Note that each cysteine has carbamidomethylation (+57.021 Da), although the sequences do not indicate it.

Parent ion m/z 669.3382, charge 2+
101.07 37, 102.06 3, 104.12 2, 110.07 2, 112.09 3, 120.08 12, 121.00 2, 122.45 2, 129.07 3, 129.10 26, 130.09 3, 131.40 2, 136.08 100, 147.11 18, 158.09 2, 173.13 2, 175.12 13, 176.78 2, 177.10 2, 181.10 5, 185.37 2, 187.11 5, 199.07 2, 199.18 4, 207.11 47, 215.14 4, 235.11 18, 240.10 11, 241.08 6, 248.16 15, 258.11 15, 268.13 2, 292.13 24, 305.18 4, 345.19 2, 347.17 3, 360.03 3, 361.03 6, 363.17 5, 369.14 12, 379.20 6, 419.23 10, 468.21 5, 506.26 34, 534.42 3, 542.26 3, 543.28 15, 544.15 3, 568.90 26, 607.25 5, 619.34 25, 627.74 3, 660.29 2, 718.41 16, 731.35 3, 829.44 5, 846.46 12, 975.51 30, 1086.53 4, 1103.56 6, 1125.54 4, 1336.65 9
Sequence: AYQEQVLSNSAK - very strong
Chemical formula: C57H92N16O21
Monoisotopic mass: 1336.6623 Da
Error: -0.3 ppm
Intensity explained: 71%
Bond coverage: 9 of 11
Precursor neutral mass: 1336.662 Da
Order not fixed by the main ion series: A1-Y2, S10-A11
Assigned peaks: immonium Y at 136.08 | a2 at 207.11 | immonium Q at 101.07 | y5 at 506.26 | y9 at 975.51 | y1-H2O at 129.10 | y6 at 619.34 | internal YQ at 292.13 | y1 at 147.11 | b2 at 235.11 | y7 at 718.41 | internal QE at 258.11 | y10-H2O 2+ at 543.28 | y8 at 846.46 | internal QE-H2O at 240.10 | y4 at 419.23 | y10 at 1103.56 | b3 at 363.17 | y8-NH3 at 829.44 | y10-NH3 at 1086.53 | y3 at 305.18 | immonium E at 102.06 | y1-NH3 at 130.09

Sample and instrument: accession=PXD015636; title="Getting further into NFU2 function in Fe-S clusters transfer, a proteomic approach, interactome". Species sampled: Arabidopsis thaliana. The sample: material: aerial tissues of seedlings; time: 2 weeks old; extract: anti-GFP co-immunoprecipitation after formaldehyde crosslinking. Digestion of the proteins employed trypsin. The experiment used Q Exactive as its mass spectrometer. Fragment peaks have been charge-reduced to 1+ wherever their charge could be determined.